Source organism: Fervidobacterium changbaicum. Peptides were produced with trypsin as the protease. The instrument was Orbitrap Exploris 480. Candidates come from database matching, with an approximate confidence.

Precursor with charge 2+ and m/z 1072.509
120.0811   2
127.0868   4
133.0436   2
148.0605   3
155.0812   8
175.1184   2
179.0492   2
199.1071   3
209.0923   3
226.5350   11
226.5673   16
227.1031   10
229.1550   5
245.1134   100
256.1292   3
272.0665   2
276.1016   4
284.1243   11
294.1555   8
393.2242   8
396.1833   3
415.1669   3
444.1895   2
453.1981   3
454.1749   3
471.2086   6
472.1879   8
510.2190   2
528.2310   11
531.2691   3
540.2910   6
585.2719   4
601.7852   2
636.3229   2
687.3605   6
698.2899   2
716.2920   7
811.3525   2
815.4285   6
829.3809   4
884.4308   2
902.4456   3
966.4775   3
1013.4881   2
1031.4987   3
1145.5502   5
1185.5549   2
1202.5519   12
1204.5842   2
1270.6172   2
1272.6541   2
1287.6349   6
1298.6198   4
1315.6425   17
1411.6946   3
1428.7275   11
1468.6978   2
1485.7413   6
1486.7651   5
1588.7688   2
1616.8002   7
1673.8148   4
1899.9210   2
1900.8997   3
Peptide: GVHVFFQSENGIIGMGPEPE [99%]
Bonds covered: 16 of 19
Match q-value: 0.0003
Source protein: CoA transferase subunit B (CBS1_00050, A0AAE5XDL9)
Protein's organism: Fervidobacterium changbaicum
Neutral mass: 2143.003 Da
Termini: one end was not made by the enzyme
Order not fixed by the main ion series: G1-H3, P17-E18
Assigned peaks: {"120.08": "F immonium", "127.09": "int(GP-CO)", "148.06": "y1", "155.08": "int(GP)", "227.10": "y2-H2O", "245.11": "y2", "284.12": "int(GPE)", "294.16": "b3", "393.22": "b4", "415.17": "int(MGPE)", "453.20": "y4-H2O", "471.21": "y4", "510.22": "y5-H2O", "528.23": "y5", "531.27": "int(HVFF)", "540.29": "b5", "601.79": "b11++", "687.36": "b6", "698.29": "y7-H2O", "716.29": "y7", "811.35": "y8-H2O", "815.43": "b7", "829.38": "y8", "884.43": "b8-H2O", "902.45": "b8", "1013.49": "b9-H2O", "1031.50": "b9", "1145.55": "b10", "1202.55": "b11", "1298.62": "b12-NH3", "1315.64": "b12", "1411.69": "b13-NH3", "1428.73": "b13", "1468.70": "b14-NH3", "1485.74": "b14", "1616.80": "b15", "1673.81": "b16", "1899.92": "b18"}